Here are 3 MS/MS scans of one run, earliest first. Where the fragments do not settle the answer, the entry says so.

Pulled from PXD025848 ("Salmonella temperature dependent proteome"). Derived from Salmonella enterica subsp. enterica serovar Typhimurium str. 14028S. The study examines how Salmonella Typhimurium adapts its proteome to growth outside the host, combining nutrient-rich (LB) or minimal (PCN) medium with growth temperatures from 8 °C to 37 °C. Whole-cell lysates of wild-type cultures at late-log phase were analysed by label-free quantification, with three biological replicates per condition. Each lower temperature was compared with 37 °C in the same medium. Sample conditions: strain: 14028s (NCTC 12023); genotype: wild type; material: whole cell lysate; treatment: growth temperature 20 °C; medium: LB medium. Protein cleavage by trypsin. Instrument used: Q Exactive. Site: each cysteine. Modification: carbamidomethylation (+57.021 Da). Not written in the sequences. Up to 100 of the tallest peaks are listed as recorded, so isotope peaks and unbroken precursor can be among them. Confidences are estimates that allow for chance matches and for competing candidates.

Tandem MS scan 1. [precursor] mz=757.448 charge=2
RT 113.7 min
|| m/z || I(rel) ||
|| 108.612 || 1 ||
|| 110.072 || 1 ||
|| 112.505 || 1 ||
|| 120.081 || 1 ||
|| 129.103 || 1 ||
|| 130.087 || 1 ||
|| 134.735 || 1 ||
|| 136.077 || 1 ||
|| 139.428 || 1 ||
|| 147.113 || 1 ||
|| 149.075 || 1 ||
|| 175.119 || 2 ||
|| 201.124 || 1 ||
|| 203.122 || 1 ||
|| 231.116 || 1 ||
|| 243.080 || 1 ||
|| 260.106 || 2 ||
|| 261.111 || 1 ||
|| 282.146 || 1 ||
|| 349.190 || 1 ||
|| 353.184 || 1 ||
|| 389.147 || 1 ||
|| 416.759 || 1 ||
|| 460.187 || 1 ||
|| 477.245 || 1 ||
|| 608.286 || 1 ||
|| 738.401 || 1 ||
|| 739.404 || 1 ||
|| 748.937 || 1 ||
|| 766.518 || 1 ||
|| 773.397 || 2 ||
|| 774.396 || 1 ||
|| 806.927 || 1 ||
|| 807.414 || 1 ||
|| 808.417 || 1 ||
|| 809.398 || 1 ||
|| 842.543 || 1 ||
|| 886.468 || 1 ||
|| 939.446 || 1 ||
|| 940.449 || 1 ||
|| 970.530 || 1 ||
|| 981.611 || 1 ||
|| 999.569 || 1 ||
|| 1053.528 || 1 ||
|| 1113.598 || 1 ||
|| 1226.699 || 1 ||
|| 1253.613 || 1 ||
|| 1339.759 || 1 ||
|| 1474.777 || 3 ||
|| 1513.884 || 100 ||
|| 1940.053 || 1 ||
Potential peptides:
* [Gln->pyro-Glu]-QAVAYRQISLLLR (tentative, 60%)
Fragment ions:
136.08 → Y immonium
175.12 → y1+
282.15 → b3+
353.18 → b4+
748.94 → precursor-NH3++
842.54 → y7+
981.61 → y8-NH3+
1113.60 → b10+
1226.70 → b11+
1339.76 → b12+
1513.88 → precursor+
Probably co-isolated: MQEALMSLMQMAK (2+), giving y1+ 147.11, b2+ 260.11, y3+ 349.19, b3+ 389.15, b4+ 460.19, y4+ 477.25, y5+ 608.29, y8+ 939.45

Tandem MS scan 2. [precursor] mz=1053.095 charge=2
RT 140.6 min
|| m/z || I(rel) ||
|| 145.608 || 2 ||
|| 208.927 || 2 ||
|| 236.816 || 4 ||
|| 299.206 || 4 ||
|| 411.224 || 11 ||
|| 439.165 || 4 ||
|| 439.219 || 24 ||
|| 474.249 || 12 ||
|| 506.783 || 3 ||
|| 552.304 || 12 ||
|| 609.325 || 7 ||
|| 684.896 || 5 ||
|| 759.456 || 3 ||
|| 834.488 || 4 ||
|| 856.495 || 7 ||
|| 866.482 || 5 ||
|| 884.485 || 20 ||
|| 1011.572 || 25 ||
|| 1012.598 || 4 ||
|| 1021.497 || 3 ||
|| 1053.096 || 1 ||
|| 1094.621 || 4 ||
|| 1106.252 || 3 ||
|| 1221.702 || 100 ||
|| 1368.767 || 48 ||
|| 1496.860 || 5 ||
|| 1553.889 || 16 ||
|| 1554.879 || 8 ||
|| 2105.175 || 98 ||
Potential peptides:
* [Gln->pyro-Glu]-QVDILGKFPLPVEVIPMAR (good, 90%)
Modifications: cyclisation to pyroglutamate on the N-terminus
Molecular formula: C99H161N23O25S
Matched intensity: 93%
Bonds covered: 7 of 18
Fragment ions:
299.21 → int(LGK)
411.22 → a4+
439.22 → b4+
474.25 → y4+
552.30 → b5+
609.33 → b6+
684.90 → y12++
856.50 → b16-NH3++
866.48 → b8-H2O+
884.49 → b8+
1011.57 → y9+
1053.10 → precursor++
1094.62 → b10+
1221.70 → y11+
1368.77 → y12+
1496.86 → y13+
1553.89 → y14+
1554.88 → y14+ 13C
2105.18 → precursor+

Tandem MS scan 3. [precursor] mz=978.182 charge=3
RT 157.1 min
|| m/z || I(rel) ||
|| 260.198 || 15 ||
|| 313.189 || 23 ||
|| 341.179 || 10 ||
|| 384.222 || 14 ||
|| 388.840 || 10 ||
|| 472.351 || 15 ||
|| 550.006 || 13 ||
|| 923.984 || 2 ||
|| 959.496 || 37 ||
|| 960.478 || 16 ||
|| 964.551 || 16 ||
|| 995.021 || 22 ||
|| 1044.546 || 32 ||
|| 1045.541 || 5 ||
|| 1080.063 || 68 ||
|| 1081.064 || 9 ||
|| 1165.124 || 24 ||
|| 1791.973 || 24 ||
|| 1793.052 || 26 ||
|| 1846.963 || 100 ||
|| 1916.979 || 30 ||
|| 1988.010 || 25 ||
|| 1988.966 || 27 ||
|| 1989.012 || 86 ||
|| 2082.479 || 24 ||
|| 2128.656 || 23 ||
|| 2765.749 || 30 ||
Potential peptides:
* FGVSAAAAVAVAAGPAEAAEEKTEFDVILK (good, 90%)
Modifications: none
Molecular formula: C132H210N32O43
Matched intensity: 61%
Bonds covered: 9 of 29
Fragment ions:
260.20 → y2+
313.19 → int(AAAV)
472.35 → y4+
923.98 → y17++
959.50 → y18++
964.55 → y8+
995.02 → y19++
1044.55 → y20++
1080.06 → y21++
1165.12 → y23++
1846.96 → y17+
1989.01 → y19+